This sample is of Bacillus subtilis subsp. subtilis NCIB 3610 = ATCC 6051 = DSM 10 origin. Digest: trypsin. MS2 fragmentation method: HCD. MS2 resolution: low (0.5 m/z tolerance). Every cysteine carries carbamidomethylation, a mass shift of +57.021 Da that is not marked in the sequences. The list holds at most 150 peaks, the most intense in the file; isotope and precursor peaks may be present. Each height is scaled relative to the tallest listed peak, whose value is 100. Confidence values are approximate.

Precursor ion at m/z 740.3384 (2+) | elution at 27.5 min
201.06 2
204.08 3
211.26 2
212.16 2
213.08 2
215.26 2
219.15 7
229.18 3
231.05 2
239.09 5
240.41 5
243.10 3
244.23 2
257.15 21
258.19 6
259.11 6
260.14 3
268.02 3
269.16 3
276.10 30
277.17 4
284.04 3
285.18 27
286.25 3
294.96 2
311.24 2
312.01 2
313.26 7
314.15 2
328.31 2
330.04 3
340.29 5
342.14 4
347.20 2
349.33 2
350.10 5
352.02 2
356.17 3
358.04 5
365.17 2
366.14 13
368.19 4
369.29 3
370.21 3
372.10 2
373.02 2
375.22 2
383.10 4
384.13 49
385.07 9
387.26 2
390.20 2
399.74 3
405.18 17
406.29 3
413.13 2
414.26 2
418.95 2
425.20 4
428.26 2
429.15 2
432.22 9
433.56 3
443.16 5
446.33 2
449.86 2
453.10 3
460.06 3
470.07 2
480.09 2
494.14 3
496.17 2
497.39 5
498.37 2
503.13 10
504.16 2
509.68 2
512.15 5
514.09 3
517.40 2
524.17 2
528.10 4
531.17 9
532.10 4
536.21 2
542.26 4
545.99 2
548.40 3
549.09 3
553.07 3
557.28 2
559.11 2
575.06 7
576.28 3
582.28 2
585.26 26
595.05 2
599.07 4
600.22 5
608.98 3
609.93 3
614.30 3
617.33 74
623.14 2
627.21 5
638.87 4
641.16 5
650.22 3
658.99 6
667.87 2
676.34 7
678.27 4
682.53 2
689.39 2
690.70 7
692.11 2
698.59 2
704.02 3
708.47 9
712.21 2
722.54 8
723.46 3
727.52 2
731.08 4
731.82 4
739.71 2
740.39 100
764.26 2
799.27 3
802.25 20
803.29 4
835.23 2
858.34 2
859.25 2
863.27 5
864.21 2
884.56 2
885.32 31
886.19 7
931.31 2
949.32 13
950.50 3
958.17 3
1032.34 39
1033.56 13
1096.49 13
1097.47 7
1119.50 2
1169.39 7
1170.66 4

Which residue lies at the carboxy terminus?
Residue: arginine (R).

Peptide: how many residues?
The peptide is 12 residues long.

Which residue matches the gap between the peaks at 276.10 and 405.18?
Subtraction gives 129.08, which matches the residue mass of glutamate (E) (129.04).

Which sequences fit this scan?
VFHFM[Oxidation]GQPDETR
Assignment confidence: near certain

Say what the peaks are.
219.15 a2
259.11 y2-NH3
276.10 y2
356.17 a3
366.14 b3-H2O
384.13 b3
385.07 b3 M+1
405.18 y3
406.29 y3 M+1
432.22 b7 2+
503.13 y4-NH3 or a4
531.17 b4
532.10 b4 M+1
600.22 y5-NH3
617.33 y5 or y10 2+
650.22 a5
678.27 b5
690.70 y11 2+
802.25 y7
803.29 y7 M+1
863.27 b7
864.21 b7 M+1
931.31 y8-H2O
949.32 y8
950.50 y8 M+1
1096.49 y9
1097.47 y9 M+1

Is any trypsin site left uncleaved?
None.

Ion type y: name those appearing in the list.
y2, y3, y7, y8, y9 and y11.